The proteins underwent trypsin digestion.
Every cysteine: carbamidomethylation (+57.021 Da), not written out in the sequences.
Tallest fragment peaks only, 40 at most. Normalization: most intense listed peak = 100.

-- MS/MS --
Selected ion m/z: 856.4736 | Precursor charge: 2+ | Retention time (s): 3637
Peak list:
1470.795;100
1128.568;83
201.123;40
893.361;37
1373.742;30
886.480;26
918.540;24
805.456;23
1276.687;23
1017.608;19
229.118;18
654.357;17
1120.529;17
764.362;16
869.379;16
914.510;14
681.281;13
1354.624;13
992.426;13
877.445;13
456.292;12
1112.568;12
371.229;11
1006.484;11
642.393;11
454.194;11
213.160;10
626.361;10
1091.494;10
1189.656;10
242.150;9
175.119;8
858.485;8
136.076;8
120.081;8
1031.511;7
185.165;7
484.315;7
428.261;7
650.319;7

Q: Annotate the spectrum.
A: 175.119 -> y1; 456.292 -> y4; 642.393 -> y6; 805.456 -> y7; 918.540 -> y8; 1017.608 -> y9; 1189.656 -> y11; 1276.687 -> y12; 1373.742 -> y13; 1470.795 -> y14; 242.150 -> b2; 454.194 -> internal PPSGD; 136.076 -> immonium Y

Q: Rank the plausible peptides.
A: IQPPSGDVLYSVPALR (prob. 0.99)
Probably co-isolated: DLESFNELNCELTK (2+), giving 229.118 -> b2; 650.319 -> y5; 764.362 -> y6; 877.445 -> y7; 1006.484 -> y8; 1120.529 -> y9; 1354.624 -> y11